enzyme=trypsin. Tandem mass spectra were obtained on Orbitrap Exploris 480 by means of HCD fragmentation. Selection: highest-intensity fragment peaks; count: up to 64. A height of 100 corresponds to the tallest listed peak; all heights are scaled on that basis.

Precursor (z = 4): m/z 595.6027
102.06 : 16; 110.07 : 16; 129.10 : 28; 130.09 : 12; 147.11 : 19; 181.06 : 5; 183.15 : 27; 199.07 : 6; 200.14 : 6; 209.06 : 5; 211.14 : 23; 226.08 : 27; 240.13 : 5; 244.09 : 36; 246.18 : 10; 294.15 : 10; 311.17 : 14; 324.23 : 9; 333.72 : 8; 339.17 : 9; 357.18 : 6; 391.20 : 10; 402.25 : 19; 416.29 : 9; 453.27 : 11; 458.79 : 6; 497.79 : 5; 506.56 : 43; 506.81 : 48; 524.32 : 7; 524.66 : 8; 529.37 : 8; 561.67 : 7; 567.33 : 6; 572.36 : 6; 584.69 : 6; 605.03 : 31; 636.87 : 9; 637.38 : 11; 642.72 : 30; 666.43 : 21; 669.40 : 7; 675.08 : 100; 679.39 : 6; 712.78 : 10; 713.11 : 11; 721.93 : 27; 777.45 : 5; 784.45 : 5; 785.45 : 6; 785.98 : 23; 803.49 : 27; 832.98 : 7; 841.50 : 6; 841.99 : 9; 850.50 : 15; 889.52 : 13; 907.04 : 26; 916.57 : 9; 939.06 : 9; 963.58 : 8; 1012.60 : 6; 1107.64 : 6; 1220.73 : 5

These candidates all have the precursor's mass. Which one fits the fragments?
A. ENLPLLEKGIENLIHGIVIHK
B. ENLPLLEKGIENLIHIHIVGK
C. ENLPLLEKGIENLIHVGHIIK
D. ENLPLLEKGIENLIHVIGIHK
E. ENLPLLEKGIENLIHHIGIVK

Answer: E (ENLPLLEKGIENLIHHIGIVK). Per candidate, the matched b and y ions number 24 for A, 25 for B, 24 for C, 24 for D and 27 for E.

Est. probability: 99%
Assignments:
- y1 +K, 147.11
- y2 +V, 246.18
- y4 +GI, 416.29
- y5 +I, 529.37
- y6 +H, 666.43
- y6++, 333.72
- y7 +H, 803.49
- y7++, 402.25
- y8 +I, 916.57
- y8++, 458.79
- y10++ +NL, 572.36
- y11++ +E, 636.87
- y13++ +GI, 721.93
- y14++ +K, 785.98
- y14+++, 524.32
- y15++ +E, 850.50
- y15+++, 567.33
- y16++ +L, 907.04
- y16+++, 605.03
- y17++ +L, 963.58
- y17+++, 642.72
- y18+++ +P, 675.08
- y18++++, 506.56
- y19+++ +L, 712.78
- b2 +EN, 244.09
- b3 +L, 357.18
- b9++, 497.79
- b10 +I, 1107.64
- y1-H2O, 129.10
- y1-NH3, 130.09
- y15-H2O++, 841.50
- y15-NH3++, 841.99
- b2-H2O, 226.08
- b3-H2O, 339.17
- a1, 102.06
- LP-CO internal, 183.15
- LP internal, 211.14
- LPL internal, 324.23
- PLLE internal, 453.27
- imm(H), 110.07
- y18++++ isotope, 506.81
- y14+++ isotope, 524.66